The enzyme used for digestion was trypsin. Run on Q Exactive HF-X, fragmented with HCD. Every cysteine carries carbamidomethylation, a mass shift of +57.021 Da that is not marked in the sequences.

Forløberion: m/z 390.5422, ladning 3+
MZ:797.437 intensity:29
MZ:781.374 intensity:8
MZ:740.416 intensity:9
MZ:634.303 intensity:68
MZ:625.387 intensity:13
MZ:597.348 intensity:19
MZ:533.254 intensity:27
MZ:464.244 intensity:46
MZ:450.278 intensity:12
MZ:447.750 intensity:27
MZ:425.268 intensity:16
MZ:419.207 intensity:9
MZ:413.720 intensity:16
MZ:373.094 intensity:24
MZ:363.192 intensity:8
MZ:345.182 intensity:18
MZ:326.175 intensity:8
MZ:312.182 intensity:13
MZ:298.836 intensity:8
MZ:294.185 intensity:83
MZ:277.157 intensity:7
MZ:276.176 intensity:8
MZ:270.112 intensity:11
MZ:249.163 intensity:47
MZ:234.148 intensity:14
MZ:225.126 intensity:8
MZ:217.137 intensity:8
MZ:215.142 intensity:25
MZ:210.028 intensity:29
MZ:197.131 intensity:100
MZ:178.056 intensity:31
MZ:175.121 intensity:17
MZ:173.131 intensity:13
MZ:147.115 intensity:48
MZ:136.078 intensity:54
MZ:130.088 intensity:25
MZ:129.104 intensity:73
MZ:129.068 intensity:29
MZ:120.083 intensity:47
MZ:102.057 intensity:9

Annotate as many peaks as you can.
a1 at 102.06; imm(F) at 120.08; y1-NH3 at 130.09; y1 at 147.12; a2 at 215.14; b2-H2O at 225.13; y2-NH3 at 277.16; y2 at 294.19; b3-H2O at 326.18; y6²⁺ at 413.72; y7²⁺ at 464.24

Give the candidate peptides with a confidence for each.
EITNRFDFK
Reliability: 99%
Competing matches: none found

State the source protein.
Nucleotide-binding protein MX635_04230 (MX635_04230, A0AAW8R9M8, Carnobacterium divergens), residues 28 to 36 (shared; other genes: 1).

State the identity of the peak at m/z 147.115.
The m/z 147.115 peak is y1, meaning the last residue (K), charge 1+.